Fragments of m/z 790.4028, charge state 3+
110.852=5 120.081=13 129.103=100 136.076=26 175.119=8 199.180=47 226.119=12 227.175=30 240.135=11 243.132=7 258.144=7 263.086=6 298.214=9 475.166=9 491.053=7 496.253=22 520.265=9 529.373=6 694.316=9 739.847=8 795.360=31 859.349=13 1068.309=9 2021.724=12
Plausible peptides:
1) LIAEKLEIDEDKITM[Oxidation]DSSFR - fairly confident, 90%
Elemental formula: C102H169N25O37S
Calculated mass: 2368.1832 Da
Precursor error: +1.4 ppm
Explained intensity: 44%
Cleavages seen: 5 of 19
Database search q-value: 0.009
Source protein: Acyl carrier protein (acpP, A0A0B7GWF3)
Residues: 11-30
Observed mass: 2368.187 Da
Order taken from the database: E4-I13, T14-D16, S17-F19
Fragment assignments: 175.119 -> y1 | 496.253 -> y4 | 859.349 -> y7 | 227.175 -> b2 | 298.214 -> b3 | 694.316 -> y6-64 | 795.360 -> y7-64 | 199.180 -> a2 | 120.081 -> imm(F)

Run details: The sample: material: cell pellet. Proteins were cut into peptides with trypsin. Source instrument: Q Exactive.